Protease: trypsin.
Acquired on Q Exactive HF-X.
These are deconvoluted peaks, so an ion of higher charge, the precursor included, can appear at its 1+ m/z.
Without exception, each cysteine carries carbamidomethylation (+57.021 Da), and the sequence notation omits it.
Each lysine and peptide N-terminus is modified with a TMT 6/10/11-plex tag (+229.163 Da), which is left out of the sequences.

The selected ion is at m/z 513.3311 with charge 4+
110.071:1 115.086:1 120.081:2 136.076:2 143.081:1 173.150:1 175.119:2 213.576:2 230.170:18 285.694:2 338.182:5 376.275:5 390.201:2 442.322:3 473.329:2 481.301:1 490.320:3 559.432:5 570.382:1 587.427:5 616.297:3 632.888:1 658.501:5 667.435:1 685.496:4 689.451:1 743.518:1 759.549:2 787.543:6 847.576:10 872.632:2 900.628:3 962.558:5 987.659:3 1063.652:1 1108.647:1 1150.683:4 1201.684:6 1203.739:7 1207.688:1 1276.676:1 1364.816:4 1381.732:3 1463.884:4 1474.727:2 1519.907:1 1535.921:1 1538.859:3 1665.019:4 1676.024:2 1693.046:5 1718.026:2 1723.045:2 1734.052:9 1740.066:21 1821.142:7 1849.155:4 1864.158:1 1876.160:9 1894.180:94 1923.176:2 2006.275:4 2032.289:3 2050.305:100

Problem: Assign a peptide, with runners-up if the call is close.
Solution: KVTLSTDKNK (confidence 0.99)

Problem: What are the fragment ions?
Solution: tag ion at 230.170, y1 at 376.275, y2 at 490.320, a1 at 559.432, b1 at 587.427, a2 at 658.501, a3 at 759.549, b3 at 787.543, y3 at 847.576, a4 at 872.632, b4 at 900.628, b5 at 987.659, y5 at 1063.652, y6 at 1150.683, b7 at 1203.739, y8 at 1364.816, y9 at 1463.884, prec at 2050.305

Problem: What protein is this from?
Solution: Isoleucine--tRNA ligase, cytoplasmic (IARS1, P41252), residues 878 to 887.